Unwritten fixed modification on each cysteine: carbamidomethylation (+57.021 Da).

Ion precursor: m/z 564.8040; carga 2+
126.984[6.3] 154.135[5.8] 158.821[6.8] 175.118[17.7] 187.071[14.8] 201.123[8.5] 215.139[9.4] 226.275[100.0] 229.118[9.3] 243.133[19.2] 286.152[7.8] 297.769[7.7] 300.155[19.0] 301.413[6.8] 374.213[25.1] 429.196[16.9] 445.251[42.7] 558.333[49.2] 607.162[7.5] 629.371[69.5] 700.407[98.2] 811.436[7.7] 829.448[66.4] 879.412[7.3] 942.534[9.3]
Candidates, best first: {"ADLEAALAAQR": "99%"}
Modified residues: none
Chemical formula: C47H81N15O17
Calculated mass: 1127.5935 Da
Precursor error: -0.0 ppm
Backbone bonds with an ion: 8 of 10
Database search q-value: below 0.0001
Protein's organism: Chlamydomonas reinhardtii
Residues whose order the peaks leave open: A1-D2, A9-Q10
Assignments:
175.12	y1 +R
374.21	y3 +AQ
445.25	y4 +A
558.33	y5 +L
629.37	y6 +A
700.41	y7 +A
829.45	y8 +E
942.53	y9 +L
187.07	b2 +AD
300.16	b3 +L
429.20	b4 +E
286.15	y2-NH3
811.44	y8-H2O
201.12	internal DL-CO
215.14	internal LE-CO
229.12	internal DL
243.13	internal LE

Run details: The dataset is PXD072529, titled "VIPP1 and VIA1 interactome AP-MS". Species in the dataset: Synechocystis sp. PCC 6803 and Chlamydomonas reinhardtii. Recorded for this sample: extract: co-immunoprecipitation eluate, in-gel trypsin digest. The protease used was trypsin. Fragmented using HCD.